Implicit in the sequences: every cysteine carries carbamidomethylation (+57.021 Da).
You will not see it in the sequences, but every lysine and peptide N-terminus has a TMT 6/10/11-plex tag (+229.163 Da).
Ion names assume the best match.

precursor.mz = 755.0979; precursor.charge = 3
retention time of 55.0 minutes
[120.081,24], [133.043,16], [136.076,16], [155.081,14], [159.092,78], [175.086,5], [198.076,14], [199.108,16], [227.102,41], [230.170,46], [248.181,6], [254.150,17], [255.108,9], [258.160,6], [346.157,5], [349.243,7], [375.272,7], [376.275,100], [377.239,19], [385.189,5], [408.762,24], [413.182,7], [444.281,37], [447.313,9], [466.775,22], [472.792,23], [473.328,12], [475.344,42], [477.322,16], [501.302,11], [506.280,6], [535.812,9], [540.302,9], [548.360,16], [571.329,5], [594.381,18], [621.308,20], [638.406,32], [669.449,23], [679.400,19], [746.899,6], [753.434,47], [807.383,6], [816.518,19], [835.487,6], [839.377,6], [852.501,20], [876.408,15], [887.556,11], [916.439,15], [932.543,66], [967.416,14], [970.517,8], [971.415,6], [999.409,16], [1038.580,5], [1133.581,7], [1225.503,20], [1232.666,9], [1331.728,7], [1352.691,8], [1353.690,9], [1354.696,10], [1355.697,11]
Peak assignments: y1 at 376.275 | y2 at 477.322 | y3 at 548.360 | y4 at 679.400 | y6 at 835.487 | y7 at 932.543 | y7 2+ at 466.775 | b5 at 669.449 | b6 at 816.518 | b7 at 887.556 | b11 at 1232.666 | b12 at 1331.728 | VPG internal at 254.150 | PGVM internal at 385.189 | imm F at 120.081 | imm C(cam) at 133.043 | intact tag at 230.170
Peptide call: ILGGVFAGGCAVPGVMATK - 99%
Modified residues: only the fixed ones; Chemical formula: C96[13C]8H173N23[15N]2O26S2; Explained intensity: 36%; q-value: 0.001; From protein: Ferrous iron transport protein B (feoB, A0ABX6NLI3); Measured neutral mass: 2262.272 Da

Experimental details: Sample species: Oceanidesulfovibrio marinus. Sample conditions: run type: fraction series; strain: CS1; material: cells. Peptides were generated by digestion with trypsin. Setup: Q Exactive Plus, HCD.